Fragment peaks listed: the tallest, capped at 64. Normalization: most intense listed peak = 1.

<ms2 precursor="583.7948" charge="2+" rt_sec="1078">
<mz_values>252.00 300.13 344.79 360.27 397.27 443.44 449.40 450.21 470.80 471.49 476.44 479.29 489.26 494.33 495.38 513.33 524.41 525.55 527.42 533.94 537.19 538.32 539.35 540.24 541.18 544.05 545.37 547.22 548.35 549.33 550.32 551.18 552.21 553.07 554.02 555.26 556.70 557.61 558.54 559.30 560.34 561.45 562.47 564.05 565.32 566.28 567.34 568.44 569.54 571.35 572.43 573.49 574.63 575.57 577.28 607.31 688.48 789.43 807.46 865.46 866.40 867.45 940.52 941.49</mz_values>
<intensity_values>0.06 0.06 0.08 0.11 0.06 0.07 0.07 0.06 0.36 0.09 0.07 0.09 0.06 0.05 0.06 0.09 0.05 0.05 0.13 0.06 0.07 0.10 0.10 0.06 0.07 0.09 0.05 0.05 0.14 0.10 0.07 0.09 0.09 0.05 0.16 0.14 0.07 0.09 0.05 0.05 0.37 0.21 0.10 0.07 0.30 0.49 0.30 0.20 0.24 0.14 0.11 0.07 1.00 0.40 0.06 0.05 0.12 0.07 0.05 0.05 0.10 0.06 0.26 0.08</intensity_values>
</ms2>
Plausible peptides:
1. ILC(+47.98)TKAENAR (prob. 0.90)
Intensity explained: 33%
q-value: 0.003
Protein's organism: Homo sapiens
Neutral mass: 1165.575 Da
Order taken from the database: C3-T4, N8-R10
Peak assignments: y_6 2+ (344.79); y_3 or b_3-H2O (360.27); y_8 2+ (470.80); b_4 (479.29); y_4 (489.26); y_9 2+ (527.42); y_5 (560.34); prec-H2O 2+ (574.63); b_5 (607.31); y_6 (688.48); b_7 (807.46); y_8 (940.52); y_8 isotope (941.49)

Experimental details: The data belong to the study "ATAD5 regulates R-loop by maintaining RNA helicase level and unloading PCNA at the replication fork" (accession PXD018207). The analysed material came from Homo sapiens. Recorded for this sample: strain: HEK293T; material: nuclear extract; extract: Strep-Tactin pull-down. Cleaved with trypsin. Which instrument and fragmentation? Orbitrap Fusion Lumos and CID. Fragment tolerance: 0.5 m/z.